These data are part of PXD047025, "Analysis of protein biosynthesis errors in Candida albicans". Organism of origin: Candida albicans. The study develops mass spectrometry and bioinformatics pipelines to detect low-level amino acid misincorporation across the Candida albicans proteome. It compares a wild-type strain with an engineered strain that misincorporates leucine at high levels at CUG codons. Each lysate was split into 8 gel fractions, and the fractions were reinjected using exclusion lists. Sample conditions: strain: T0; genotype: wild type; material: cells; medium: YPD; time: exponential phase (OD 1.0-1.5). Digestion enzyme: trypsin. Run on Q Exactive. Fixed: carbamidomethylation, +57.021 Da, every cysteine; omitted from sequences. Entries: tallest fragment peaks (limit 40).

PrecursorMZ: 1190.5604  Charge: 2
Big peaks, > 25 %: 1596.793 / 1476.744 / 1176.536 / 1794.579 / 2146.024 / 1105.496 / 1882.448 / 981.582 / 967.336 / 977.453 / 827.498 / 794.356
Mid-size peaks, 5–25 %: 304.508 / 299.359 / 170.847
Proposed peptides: {"EQFSGENISIVAEGANEEDLTK": 0.60, "something unlisted": 0.40}
Ion assignments:
m/z 1176.536: y11+
m/z 1105.496: b10+